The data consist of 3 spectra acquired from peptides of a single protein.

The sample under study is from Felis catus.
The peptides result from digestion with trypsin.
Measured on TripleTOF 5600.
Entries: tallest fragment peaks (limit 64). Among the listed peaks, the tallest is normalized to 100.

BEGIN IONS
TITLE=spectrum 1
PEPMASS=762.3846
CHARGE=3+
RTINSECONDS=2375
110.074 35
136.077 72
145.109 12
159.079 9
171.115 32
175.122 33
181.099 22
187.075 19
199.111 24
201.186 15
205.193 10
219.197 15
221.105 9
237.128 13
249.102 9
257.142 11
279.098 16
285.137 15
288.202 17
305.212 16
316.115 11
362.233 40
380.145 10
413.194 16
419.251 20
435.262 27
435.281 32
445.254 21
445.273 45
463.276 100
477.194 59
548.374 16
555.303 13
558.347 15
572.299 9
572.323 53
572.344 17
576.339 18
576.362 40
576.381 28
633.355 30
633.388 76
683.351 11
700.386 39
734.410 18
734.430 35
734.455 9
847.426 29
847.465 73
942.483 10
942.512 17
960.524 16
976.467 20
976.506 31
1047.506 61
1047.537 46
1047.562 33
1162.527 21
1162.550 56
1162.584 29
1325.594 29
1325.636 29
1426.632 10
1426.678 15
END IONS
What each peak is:
y1 175.12
y2 288.20
y4 572.32
y5 700.39
y6 847.47
y7 976.51
y8 1047.54
y9 1162.55
y10 1325.64
y11 1426.68
b1 362.23
b2 463.28
b3 576.36
b4 633.39
b7 960.52
y4-NH3 555.30
y5-NH3 683.35
b2-H2O 445.27
b3-H2O 558.35
b7-H2O 942.51
b16-NH3^2 1047.51
a2 435.28
a3 548.37
YD internal 279.10
DAE internal 316.12
TYD internal 380.15
FQH internal 413.19
PTYD internal 477.19
immonium H 110.07
immonium Y 136.08
whole tag 305.21
Putative IDs:
#1 [iTRAQ8plex]-GTIGEPTYDAEFQHFLR: 98%

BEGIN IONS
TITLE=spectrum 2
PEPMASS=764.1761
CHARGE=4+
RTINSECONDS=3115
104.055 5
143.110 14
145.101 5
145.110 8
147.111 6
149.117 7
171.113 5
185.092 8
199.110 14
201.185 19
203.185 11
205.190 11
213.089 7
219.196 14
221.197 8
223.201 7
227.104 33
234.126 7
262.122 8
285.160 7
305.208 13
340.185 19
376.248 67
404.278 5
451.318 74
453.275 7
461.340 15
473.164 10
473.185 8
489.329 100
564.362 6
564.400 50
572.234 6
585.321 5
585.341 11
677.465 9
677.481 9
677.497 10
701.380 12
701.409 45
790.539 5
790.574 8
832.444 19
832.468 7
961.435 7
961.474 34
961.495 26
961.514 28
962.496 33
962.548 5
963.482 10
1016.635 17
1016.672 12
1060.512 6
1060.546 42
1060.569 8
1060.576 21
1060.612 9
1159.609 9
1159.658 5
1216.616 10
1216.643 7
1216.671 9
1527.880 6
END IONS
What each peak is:
y1 451.32
y2 564.40
y3 677.48
y4 790.57
y6 1016.67
b1 376.25
b2 489.33
b4 701.41
b5 832.44
b6 961.50
b7 1060.57
b9 1216.64
a2 461.34
GL internal 171.11
PEL internal 340.19
PDME internal 473.16
PDMEV internal 572.23
immonium M 104.06
Putative IDs:
#1 [iTRAQ8plex]-ALPDMEVVGLNFSSATTPELLLK[iTRAQ8plex]: 99%

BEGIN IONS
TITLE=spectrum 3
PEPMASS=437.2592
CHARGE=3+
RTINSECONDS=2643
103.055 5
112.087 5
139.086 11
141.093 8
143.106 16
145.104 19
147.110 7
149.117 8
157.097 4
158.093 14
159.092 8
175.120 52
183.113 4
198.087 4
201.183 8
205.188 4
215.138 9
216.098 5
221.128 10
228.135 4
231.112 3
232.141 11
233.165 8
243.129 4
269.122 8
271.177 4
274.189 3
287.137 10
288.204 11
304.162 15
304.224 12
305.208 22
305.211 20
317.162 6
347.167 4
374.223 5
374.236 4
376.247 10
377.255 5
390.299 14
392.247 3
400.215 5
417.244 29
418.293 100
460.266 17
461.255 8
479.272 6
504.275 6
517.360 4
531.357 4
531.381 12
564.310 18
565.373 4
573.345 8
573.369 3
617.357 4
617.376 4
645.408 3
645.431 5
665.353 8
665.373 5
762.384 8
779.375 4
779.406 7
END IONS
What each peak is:
y1 175.12
y2 304.16
y3 417.24
y4 564.31
y5 665.35
y6 779.41
b1 418.29
b2 531.38
b3 645.43
y1-NH3 158.09
y2-NH3 287.14
y3-NH3 400.22
y6-NH3 762.38
a1 390.30
NT-H2O internal 198.09
NT internal 216.10
LN internal 228.14
immonium R-NH3 112.09
whole tag 305.21
Putative IDs:
#1 [iTRAQ8plex]-LLNTFLER: 99%

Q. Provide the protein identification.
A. AAA+ ATPase domain-containing protein (DYNC1H1, A0ABI7XU61).